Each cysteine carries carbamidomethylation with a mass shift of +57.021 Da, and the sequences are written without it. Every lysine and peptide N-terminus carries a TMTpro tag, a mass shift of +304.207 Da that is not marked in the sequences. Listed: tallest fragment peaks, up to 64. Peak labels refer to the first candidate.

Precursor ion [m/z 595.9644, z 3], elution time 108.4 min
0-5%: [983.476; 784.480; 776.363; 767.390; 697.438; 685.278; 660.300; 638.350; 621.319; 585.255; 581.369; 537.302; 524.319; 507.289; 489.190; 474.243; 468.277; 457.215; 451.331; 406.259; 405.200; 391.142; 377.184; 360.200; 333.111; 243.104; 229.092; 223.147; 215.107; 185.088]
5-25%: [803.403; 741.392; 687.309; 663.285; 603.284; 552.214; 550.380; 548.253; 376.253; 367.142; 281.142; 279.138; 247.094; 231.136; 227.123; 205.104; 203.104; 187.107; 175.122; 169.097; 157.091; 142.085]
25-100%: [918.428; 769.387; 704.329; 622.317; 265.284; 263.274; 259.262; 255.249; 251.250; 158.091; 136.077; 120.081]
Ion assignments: {"y1 +R": 175.12, "y3 +NA": 360.20, "y4 +N": 474.24, "y5 +E": 603.28, "y6 +T": 704.33, "y7 +V": 803.40, "y8 +D": 918.43, "b1 +A": 376.25, "b2 +M": 507.29, "b3 +D": 622.32, "b4 +F": 769.39, "b6 +VD": 983.48, "y1-NH3": 158.09, "y4-NH3": 457.22, "y6-NH3": 687.31, "a4": 741.39, "imm(F)": 120.08}
Likeliest peptide: AMDFVDVTENNAR
Reliability: 99%
Other contenders: none
Mass error: +1.4 ppm; Bond coverage: 11 of 12; Order taken from the database: N11-A12

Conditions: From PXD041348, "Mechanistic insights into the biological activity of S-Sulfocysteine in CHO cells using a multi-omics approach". The sample analysed here came from Cricetulus griseus. Conditions of this sample: run type: fraction series; strain: CHO-K1 GS; material: cells; extract: tryptic peptides, high pH reversed-phase fraction; fraction: fraction 2. Digest: trypsin. Acquisition instrument: timsTOF Pro.